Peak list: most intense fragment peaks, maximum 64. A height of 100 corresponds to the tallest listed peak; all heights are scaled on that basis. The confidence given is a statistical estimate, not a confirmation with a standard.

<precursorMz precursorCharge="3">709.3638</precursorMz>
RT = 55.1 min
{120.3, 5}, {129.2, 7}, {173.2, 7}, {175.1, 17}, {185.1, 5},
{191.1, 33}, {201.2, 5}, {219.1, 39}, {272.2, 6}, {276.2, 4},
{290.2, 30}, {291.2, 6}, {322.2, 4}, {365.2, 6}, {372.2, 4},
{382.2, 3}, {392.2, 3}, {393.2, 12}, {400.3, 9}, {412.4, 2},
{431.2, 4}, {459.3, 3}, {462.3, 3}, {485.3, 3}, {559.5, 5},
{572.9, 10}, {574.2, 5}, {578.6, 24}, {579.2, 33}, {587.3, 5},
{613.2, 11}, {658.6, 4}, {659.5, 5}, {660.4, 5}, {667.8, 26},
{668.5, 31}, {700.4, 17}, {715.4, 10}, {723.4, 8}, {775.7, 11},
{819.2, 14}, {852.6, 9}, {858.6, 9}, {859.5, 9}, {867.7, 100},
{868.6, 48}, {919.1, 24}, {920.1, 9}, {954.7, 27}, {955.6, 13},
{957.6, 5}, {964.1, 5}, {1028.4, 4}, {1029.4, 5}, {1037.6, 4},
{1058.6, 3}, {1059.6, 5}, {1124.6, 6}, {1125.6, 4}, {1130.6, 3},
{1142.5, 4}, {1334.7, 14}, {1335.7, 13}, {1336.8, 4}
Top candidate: AFACPSSQPLSNAHGTGLVIR (99%)
Elemental formula: C92H148N28O28S
Calculated mass: 2125.0739 Da
Precursor error: -2.0 ppm
Share of listed intensity explained: 56%
Bond coverage: 11 of 20
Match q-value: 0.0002
Protein's organism: Mus musculus
Neutral mass: 2125.070 Da
Residues whose order the peaks leave open: A1-F2, S7-Q8, P9-L10, N12-A13, G15-I20
Peak assignments: {"y1": 175.1, "a2": 191.1, "b2": 219.1, "b3-H2O": 272.2, "b3": 290.2, "a4": 365.2, "b4": 393.2, "y17-H2O^3 or y17-NH3^3": 572.9, "y18^3": 613.2, "y13^2": 667.8, "y7": 715.4, "y15^2": 775.7, "y16^2": 819.2, "y8": 852.6, "y17-H2O^2": 858.6, "y17^2": 867.7, "y18^2": 919.1, "y19^2": 954.7, "y10": 1037.6, "y11": 1124.6, "y11+i": 1125.6, "y13": 1334.7, "y13+i": 1335.7}

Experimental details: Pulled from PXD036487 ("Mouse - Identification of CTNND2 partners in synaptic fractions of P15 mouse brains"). This one is from Mus musculus. Sample conditions: strain: Swiss; material: brain synaptic membrane fraction; time: postnatal day 15. The sample was digested using trypsin. For these measurements the instrument was Orbitrap Fusion and fragmentation was done by HCD. MS2 resolution: low (0.5 m/z tolerance).